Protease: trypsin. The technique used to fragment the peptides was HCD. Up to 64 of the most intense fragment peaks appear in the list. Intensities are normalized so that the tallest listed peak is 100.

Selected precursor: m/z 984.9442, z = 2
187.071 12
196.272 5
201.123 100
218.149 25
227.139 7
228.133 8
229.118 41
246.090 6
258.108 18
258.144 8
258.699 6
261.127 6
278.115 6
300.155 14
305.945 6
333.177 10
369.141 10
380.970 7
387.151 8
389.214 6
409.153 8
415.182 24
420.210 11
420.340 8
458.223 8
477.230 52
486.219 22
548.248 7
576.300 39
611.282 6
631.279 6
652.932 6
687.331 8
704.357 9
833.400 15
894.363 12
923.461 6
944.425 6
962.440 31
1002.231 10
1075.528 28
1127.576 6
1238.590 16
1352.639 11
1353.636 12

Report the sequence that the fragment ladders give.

The precursor appears at m/z 984.9442 with charge 2+; its neutral mass is 1967.874 Da.

y series | from C-terminus | start H2O + H+ (19.018):
y2 218.149: +199.131 = a gap that may be A + K (this step gives no order)
y3 333.177: +115.028 = D
y4 420.210: +87.033 = S
y5 477.230: +57.020 = G
y6 576.300: +99.070 = V
y7 704.357: +128.057 = Q
y8 833.400: +129.043 = E
y9 962.440: +129.040 = E
y10 1075.528: +113.088 = L/I
y11 1238.590: +163.062 = Y
y12 1352.639: +114.049 = N
Whole peptide (MH+) minus the last y ion: 616.24 = a stretch of undetermined residues

The b ladder begins at 1.007 (a proton) and is read from the N-terminus:
b2 229.118: +228.111 = a gap that may be D + L/I, or E + V, or M + P (this step gives no order)
b3 300.155: +71.037 = A
b4 415.182: +115.027 = D
b5 486.219: +71.037 = A
b 894.363: +408.144 = a stretch of undetermined residues

Across the two ladders, b 486.219 to the complement of y 1352.639: 131.03 = M

The steps fix [228.111]ADAMNYLEEQVGSD[199.131], where a mass stands for residues that they leave open. Leu and Ile weigh the same, so both are written L.

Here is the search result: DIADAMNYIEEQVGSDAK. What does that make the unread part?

DI accounts for the 228.111 gap (calc. 228.111).
AK accounts for the 199.131 gap (calc. 199.132).
Peptide mass: 1967.878 Da (calculated).

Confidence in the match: confident
Identified fragments: int AD (187.07); a2 (201.12); y2 (218.15); int QV (228.13); b2 (229.12); int MN (246.09); int EQ (258.11); int NY (278.12); b3 (300.16); y3 (333.18); int EEQ-H2O (369.14); int EEQ (387.15); int MNY (409.15); b4 (415.18); y4 (420.21); a5 (458.22); y5 (477.23); b5 (486.22); y6 (576.30); y11-NH3(2+) (611.28); y7-NH3 (687.33); y7 (704.36); y8 (833.40); b8 (894.36); y9-H2O (944.43); y9 (962.44); y10 (1075.53); y11 (1238.59); y12 (1352.64); y12 M+1 (1353.64)